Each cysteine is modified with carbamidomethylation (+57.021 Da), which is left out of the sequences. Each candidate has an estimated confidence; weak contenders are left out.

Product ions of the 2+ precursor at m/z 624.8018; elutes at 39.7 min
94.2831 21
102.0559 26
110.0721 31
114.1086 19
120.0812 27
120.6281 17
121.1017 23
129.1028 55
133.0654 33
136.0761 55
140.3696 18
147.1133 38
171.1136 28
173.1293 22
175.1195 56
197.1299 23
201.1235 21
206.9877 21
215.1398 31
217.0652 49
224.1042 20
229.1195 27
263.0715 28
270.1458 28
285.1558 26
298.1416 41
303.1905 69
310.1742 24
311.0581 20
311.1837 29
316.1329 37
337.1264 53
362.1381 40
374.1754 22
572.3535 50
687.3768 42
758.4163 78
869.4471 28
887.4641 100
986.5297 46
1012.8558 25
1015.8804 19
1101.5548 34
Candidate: M(+15.99)S(+27.99)VEADINGLR
Est. probability: 0.65
Other possibilities: (+27.99)-M(+15.99)SVEADINGLR, 0.20
The fragments leave the site open.
Source protein: Keratin, type I cytoskeletal 14 (KRT14, P02533)
Organism: Homo sapiens
Observed mass: 1247.589 Da
Explained peaks (best match): 887.4641 y8 | 758.4163 y7 | 175.1195 y1 | 572.3535 y5 | 986.5297 y9 | 687.3768 y6 | 298.1416 b3-CH4SO | 362.1381 b3 | 1101.5548 y10 | 263.0715 b2 | 869.4471 y8-H2O | 285.1558 internal-ING | 102.0559 immonium E

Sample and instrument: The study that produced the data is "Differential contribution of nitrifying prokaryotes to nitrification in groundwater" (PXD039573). Material from Escherichia coli was analysed. Experimental condition: material: groundwater filter biomass (0.2 µm); setting: karstic carbonate rock aquifer groundwater; extract: phenol-chloroform protein extract, in-gel tryptic digest. Proteins were digested with trypsin. Measured on Q Exactive HF (HCD).